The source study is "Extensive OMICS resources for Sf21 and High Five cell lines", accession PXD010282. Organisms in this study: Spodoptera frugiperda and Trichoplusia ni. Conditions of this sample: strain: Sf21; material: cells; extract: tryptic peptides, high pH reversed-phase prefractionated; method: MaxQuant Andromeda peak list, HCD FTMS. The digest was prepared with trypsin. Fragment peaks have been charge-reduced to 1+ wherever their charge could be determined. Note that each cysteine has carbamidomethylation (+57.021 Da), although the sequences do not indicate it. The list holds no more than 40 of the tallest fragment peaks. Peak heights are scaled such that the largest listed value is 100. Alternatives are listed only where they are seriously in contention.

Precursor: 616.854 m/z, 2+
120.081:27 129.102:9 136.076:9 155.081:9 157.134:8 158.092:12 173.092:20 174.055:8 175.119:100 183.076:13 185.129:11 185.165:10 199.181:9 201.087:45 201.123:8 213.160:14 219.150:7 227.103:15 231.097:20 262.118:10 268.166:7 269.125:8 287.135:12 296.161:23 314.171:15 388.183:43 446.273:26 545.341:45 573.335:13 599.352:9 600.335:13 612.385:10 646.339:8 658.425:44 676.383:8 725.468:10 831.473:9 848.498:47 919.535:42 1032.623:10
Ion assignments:
y1: 175.119
y7: 848.498
y5: 545.341
b2: 201.087
y6: 658.425
y8: 919.535
y4: 446.273
b3-H2O: 296.161
a2: 173.092
b3: 314.171
LV internal: 213.160
b2-H2O: 183.076
y1-NH3: 158.092
AL internal: 185.129
AW[+3.9949] internal: 262.118
y9: 1032.623
LV-CO internal: 185.165
y7-NH3: 831.473
AL-CO internal: 157.134
VT internal: 201.123
Putative IDs:
  EALAW[+3.9949]LVTVAR, 0.90
Modifications: oxidation to kynurenine on W5; Share of listed intensity explained: 67%; Bond coverage: 7 of 10; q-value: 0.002; Neutral mass: 1231.693 Da; Residues whose order the peaks leave open: E1-A2, T8-A10